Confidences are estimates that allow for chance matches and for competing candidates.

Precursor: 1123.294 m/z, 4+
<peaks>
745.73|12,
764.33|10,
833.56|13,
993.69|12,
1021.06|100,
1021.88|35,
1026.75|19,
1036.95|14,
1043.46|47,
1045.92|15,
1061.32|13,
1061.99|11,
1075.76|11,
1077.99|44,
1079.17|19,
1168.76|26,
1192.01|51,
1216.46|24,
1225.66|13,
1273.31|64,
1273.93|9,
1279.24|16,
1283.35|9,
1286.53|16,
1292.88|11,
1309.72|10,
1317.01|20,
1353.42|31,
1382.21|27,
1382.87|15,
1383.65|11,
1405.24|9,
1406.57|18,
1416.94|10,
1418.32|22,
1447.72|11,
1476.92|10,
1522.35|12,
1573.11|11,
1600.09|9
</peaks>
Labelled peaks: 1021.06 (y18^2) | 1077.99 (y19^2) | 1192.01 (y21^2) | 1273.31 (y22^2) | 1317.01 (y23^2) | 1382.21 (y24^2) | 764.33 (b14^2) | 1168.76 (b21^2) | 1273.93 (b23^2) | 1353.42 (b36^3)
Sequences that fit:
1. GFDPSSPVLHELTFQAMSYDLLPIENDVYKYETSGIGEAR with an M+1 precursor [35%]
2. GFDPSSPVLHELTFQ(deam)AMSYDLLPIENDVYKYETSGIGEAR [25%]
3. GFDPSSPVLHELTFQAMSYDLLPIEN(deam)DVYKYETSGIGEAR [15%]

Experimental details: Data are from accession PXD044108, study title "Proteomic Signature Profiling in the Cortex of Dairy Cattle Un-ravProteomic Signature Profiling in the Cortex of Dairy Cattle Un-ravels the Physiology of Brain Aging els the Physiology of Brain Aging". The specimen is from Bos taurus. Experimental condition: material: brain cortex; health: healthy; treatment: adult (7-12 years). Proteolytic enzyme: trypsin. Acquisition details: instrument LTQ Orbitrap, fragmentation CID. MS2 resolution: low (0.5 m/z tolerance).